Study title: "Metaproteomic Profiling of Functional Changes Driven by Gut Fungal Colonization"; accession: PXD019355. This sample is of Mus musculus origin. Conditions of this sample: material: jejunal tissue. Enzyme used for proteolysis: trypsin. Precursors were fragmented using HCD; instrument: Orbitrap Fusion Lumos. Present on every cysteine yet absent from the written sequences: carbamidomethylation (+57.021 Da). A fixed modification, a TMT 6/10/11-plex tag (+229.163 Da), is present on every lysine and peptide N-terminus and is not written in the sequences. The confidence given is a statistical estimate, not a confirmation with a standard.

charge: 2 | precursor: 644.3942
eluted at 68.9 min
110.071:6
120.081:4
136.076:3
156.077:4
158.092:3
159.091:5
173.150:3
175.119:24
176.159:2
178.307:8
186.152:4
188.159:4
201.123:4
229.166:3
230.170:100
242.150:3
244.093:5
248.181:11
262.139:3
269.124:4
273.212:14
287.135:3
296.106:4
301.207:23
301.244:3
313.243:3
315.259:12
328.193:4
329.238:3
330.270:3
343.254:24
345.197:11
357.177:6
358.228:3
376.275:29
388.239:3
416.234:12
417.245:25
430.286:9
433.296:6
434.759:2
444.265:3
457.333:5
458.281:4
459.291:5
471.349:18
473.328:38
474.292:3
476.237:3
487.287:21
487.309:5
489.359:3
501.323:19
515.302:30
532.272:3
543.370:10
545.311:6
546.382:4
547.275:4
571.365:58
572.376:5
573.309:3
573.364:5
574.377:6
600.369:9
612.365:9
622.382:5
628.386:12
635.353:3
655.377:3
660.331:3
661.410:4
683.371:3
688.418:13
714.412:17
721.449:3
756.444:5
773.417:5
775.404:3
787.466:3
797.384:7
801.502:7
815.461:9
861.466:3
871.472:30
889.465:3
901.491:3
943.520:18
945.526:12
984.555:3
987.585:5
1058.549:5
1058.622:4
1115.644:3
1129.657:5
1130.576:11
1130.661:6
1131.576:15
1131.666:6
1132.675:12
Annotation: 376.275 y1 | 473.328 y2 | 574.377 y3 | 688.418 y4 | 801.502 y5 | 987.585 y6 | 301.207 b1 | 487.287 b2 | 600.369 b3 | 714.412 b4 | 815.461 b5 | 273.212 a1 | 459.291 a2 | 572.376 a3 | 787.466 a5 | 159.091 imm(W) | 230.170 intact tag
Likeliest peptide: AWINTPK
Confidence in the match: 0.99
Other contenders: none found
Modified residues: only the fixed ones; Chemical formula: C55[13C]8H100N12[15N]2O14; Precursor error: -1.1 ppm; Bonds covered: 6 of 6; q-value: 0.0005; Protein: Peroxiredoxin-1 (Prdx1, P35700); Location: 86-92